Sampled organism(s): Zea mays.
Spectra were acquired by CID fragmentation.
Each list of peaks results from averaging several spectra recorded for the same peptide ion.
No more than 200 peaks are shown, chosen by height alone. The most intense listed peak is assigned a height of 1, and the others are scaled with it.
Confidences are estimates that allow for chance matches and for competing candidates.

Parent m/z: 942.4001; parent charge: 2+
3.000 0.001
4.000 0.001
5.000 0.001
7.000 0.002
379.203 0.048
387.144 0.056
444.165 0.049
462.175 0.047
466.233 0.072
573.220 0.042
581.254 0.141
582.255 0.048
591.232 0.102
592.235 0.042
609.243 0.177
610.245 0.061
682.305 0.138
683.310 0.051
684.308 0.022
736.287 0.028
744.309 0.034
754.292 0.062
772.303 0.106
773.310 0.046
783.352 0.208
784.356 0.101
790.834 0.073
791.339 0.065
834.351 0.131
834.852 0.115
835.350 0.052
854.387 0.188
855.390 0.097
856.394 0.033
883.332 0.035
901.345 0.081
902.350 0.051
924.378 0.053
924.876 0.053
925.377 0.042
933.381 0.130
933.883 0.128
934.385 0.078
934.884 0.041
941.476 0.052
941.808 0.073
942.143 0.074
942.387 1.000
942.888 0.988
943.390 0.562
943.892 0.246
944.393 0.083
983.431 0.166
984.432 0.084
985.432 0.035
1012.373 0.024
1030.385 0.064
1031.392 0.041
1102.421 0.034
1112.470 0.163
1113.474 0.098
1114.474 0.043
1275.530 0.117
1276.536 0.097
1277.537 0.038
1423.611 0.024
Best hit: SESTGFYEEATTDSFGR 0.99
Chemical formula: C80H114N20O33
Explained intensity: 92%
Labelled peaks:
m/z 379.20: y(3)
m/z 387.14: b(4)-H2O
m/z 444.17: b(5)-H2O
m/z 462.18: b(5)
m/z 466.23: y(4)
m/z 581.25: y(5)
m/z 582.26: y(5) M+1
m/z 591.23: b(6)-H2O
m/z 592.24: b(6)-H2O M+1
m/z 609.24: b(6)
m/z 610.25: b(6) M+1
m/z 682.31: y(6)
m/z 683.31: y(6) M+1
m/z 684.31: y(6) M+2
m/z 744.31: a(7)
m/z 754.29: b(7)-H2O
m/z 772.30: b(7)
m/z 773.31: b(7) M+1
m/z 783.35: y(7)
m/z 784.36: y(7) M+1
m/z 790.83: y(14)++
m/z 791.34: y(14)++ M+1
m/z 834.35: y(15)++
m/z 834.85: y(15)++ M+1
m/z 835.35: y(15)++ M+2
m/z 854.39: y(8)
m/z 855.39: y(8) M+1
m/z 856.39: y(8) M+2
m/z 883.33: b(8)-H2O
m/z 901.35: b(8)
m/z 902.35: b(8) M+1
m/z 933.38: prec-H2O++
m/z 933.88: prec-H2O++ M+1
m/z 934.39: prec-H2O++ M+2
m/z 934.88: prec-H2O++ M+3
m/z 942.39: prec++
m/z 942.89: prec++ M+1
m/z 943.39: prec++ M+2
m/z 943.89: prec++ M+3
m/z 983.43: y(9)
m/z 984.43: y(9) M+1
m/z 985.43: y(9) M+2
m/z 1012.37: b(9)-H2O
m/z 1030.39: b(9)
m/z 1031.39: b(9) M+1
m/z 1112.47: y(10)
m/z 1113.47: y(10) M+1
m/z 1114.47: y(10) M+2
m/z 1275.53: y(11)
m/z 1276.54: y(11) M+1
m/z 1277.54: y(11) M+2